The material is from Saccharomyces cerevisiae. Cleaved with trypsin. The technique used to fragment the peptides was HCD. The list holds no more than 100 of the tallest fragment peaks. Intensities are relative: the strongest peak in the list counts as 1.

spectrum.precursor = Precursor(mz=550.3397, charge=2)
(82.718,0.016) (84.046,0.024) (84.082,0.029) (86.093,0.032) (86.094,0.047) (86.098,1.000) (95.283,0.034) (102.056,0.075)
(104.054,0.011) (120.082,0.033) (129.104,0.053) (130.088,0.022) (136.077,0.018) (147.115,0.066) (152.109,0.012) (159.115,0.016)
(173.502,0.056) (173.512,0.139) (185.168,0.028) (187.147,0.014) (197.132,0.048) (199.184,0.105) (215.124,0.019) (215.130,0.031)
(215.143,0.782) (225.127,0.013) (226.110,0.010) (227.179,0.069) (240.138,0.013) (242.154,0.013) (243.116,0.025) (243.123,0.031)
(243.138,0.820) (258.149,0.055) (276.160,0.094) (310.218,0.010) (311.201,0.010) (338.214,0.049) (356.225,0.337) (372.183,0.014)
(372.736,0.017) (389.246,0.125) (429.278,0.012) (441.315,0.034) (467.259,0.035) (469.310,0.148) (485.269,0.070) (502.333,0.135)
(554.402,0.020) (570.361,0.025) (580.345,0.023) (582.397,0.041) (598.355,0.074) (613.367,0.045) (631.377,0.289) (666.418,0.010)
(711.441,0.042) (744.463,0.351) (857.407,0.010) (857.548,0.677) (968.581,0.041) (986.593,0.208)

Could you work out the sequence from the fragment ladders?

Precursor record: m/z 550.3397 | charge 2+ | neutral mass 1098.665 Da.

y ions, from the C-terminus, starting at water plus a proton (19.018):
y1 147.115: +128.097 = K
y2 276.160: +129.045 = E
y3 389.246: +113.086 = L/I
y4 502.333: +113.087 = L/I
y5 631.377: +129.044 = E
y6 744.463: +113.086 = L/I
y7 857.548: +113.085 = L/I
y8 986.593: +129.045 = E
Delta (MH+ - last y): 113.08 = L/I

Start at 1.007 (a proton) and follow the b series from the N-terminus:
b2 243.138: +242.131 = a gap that could be E + L/I, or K + N
b3 356.225: +113.087 = L/I
b4 469.310: +113.085 = L/I
b5 598.355: +129.045 = E
b6 711.441: +113.086 = L/I
Between the last b ion and the whole peptide (MH+ - H2O): 370.22 = a stretch of undetermined residues

The matched sequence, LELIELLEK, has a theoretical mass of 1098.654 Da. Note that the steps do not separate L from I.

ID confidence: high
Matched peaks: y1 147.115, y2 276.160, y3 389.246, y4 502.333, y5 631.377, y6 744.463, y6²⁺ 372.736, y7 857.548, y7²⁺ 429.278, y8 986.593, b2 243.138, b3 356.225, b4 469.310, b5 598.355, b6 711.441, y1-H2O 129.104, y1-NH3 130.088, y2-H2O 258.149, y5-H2O 613.367, y8-H2O 968.581, b2-H2O 225.127, b3-H2O 338.214, b5-H2O 580.345, a2 215.143, a4 441.315, a5 570.361, internal LI-CO 199.184, internal LI 227.179, internal ELIE 485.269, E-H2O immonium 84.046, K-NH3 immonium 84.082, L/I immonium 86.098, E immonium 102.056